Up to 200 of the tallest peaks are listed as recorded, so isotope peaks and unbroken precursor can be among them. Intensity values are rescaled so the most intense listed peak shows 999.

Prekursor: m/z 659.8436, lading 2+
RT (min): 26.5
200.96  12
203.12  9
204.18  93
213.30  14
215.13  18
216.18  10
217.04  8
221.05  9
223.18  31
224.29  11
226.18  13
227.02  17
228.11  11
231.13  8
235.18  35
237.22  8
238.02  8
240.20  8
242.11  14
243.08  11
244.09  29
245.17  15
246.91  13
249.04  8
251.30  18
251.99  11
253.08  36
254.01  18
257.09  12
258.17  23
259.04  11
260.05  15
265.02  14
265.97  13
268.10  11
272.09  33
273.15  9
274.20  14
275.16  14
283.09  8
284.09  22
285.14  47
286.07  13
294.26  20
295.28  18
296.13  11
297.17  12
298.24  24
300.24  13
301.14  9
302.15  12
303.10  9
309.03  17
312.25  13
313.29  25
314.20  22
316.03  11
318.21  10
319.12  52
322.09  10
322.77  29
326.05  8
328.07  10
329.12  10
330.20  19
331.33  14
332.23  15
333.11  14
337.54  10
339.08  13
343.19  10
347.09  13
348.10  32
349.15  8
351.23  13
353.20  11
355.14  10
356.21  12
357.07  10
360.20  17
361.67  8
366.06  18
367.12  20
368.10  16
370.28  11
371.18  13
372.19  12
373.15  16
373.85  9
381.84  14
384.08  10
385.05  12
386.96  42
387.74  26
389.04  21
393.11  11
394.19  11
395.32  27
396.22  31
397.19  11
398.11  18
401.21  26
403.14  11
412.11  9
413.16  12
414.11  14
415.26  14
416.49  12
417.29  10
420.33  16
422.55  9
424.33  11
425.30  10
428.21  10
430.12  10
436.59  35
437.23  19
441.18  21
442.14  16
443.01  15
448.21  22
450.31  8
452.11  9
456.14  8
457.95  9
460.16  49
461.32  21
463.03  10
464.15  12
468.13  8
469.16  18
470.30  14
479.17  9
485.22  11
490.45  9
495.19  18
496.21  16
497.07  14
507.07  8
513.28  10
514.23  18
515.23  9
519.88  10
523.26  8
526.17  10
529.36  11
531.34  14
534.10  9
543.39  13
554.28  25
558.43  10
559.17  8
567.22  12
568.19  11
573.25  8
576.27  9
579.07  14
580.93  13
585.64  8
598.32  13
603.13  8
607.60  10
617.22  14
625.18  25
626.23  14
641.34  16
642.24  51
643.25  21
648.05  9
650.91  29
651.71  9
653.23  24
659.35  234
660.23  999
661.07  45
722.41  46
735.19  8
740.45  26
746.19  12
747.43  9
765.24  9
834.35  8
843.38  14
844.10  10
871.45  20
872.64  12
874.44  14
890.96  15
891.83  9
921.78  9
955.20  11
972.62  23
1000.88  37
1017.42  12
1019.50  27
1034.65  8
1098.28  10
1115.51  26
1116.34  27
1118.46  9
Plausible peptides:
* RQGVLVSMEN[Deamidated]GK - 0.95
Calculated mass: 1317.6711 Da | Error: +1.2 ppm | Explained intensity: 10% | Source protein: Large ribosomal subunit assembly factor BipA (bipA, O07631) | Observed mass: 1317.673 Da | Order not shown by the fragments: R1-Q2, G3-V4, V6-S7, G11-K12
Ions assigned: y2 (204.18), y3 (319.12), y4 (448.21), y7 (765.24), b2 (285.14), b4 (441.18), b5 (554.28), b7 (740.45), b8 (871.45), b10 (1115.51), b2-NH3 (268.10), b7-H2O (722.41), precursor-H2O++ (650.91), b8 isotope (872.64)

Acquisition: The sample was obtained from Bacillus subtilis subsp. subtilis NCIB 3610 = ATCC 6051 = DSM 10. Conditions of this sample: strain: NCIB 3610; material: pellicle biofilm cells; time: 28 h. The digest was prepared with trypsin. Fragmentation technique: HCD. Fragments were measured at unit resolution, so match them within 0.5 m/z.